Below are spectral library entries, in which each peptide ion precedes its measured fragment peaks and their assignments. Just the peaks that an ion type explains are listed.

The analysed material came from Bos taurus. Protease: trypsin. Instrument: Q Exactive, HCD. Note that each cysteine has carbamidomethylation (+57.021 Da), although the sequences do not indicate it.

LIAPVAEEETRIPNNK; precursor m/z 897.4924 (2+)
199.181, 14% <a2>; 227.175, 23% <b2>; 268.166, 7% <int. APV>; 298.213, 8% <b3>; 472.252, 37% <y4>; 585.338, 7% <y5>
650.830, 8% <y11 2+>; 740.376, 12% <y13-NH3 2+>; 748.888, 100% <y13 2+>; 784.407, 58% <y14 2+>; 842.484, 7% <y7>; 971.526, 7% <y8>
1100.562, 10% <y9>; 1209.655, 8% <b11>; 1229.614, 15% <y10>; 1300.650, 15% <y11>; 1322.736, 16% <b12>; 1496.770, 23% <y13>
1567.813, 10% <y14>
Assignment confidence: 99%

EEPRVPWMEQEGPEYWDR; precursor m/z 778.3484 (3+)
159.091, 11% <imm(W)>; 175.119, 28% <y1>; 227.103, 10% <int. EP>; 231.096, 11% <a2>; 240.097, 17% <int. EQ-H2O>; 241.081, 24% <b2-H2O>
258.107, 18% <int. EQ>; 259.091, 19% <b2>; 284.139, 11% <int. PW>; 290.145, 11% <y2>; 433.195, 22% <y6 2+>; 461.706, 13% <y7 2+>
476.224, 24% <y3>; 513.249, 11% <b8 2+>; 581.251, 11% <y9-H2O 2+>; 593.303, 19% <b5-H2O>; 611.309, 19% <b5>; 639.286, 30% <y4>
767.401, 17% <int. PRVPWM>; 865.373, 38% <y6>; 876.429, 28% <b7-H2O>; 894.440, 27% <b7>; 922.405, 100% <y7>; 1007.474, 23% <b8-H2O>
1025.490, 35% <b8>; 1037.972, 28% <y16 2+>; 1051.441, 35% <y8>; 1154.529, 28% <b9>; 1162.473, 11% <y9-NH3>; 1179.508, 15% <y9>
1308.557, 16% <y10>
Assignment confidence: 99%